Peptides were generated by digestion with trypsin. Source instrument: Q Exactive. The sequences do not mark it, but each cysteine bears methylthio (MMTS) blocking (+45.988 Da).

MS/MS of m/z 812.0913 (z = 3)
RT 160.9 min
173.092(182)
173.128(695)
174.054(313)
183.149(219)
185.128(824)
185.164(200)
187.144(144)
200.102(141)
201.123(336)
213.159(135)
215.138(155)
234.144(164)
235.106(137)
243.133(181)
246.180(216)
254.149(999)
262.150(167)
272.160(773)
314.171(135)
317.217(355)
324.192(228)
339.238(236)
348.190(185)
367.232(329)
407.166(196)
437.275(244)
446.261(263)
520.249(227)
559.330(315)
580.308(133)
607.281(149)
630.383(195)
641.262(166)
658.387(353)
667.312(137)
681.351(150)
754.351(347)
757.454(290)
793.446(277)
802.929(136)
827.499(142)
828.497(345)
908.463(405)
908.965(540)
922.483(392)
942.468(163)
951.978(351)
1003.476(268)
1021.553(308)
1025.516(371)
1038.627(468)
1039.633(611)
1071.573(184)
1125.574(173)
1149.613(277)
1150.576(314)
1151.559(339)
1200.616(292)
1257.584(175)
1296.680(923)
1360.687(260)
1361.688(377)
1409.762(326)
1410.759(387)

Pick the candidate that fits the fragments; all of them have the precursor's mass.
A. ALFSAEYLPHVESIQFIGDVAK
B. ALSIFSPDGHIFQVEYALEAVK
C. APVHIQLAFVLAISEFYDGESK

Option: B; peptide: ALSIFSPDGHIFQVEYALEAVK. Matched b and y ions per candidate: 3 for A, 15 for B and 1 for C.

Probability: 0.99
Ion assignments: 185.13: b2; 246.18: y2; 254.15: b3-H2O; 272.16: b3; 314.17: int(ALE); 317.22: y3; 348.19: int(SIF); 367.23: b4-H2O; 407.17: int(PDGH); 446.26: y4; 520.25: int(PDGHI); 630.38: y6; 793.45: y7; 908.46: y16^2; 908.97: y16^2+i; 922.48: y8; 951.98: y17^2; 1021.55: y9; 1125.57: y20^2; 1149.61: y10; 1296.68: y11; 1409.76: y12; 1410.76: y12+i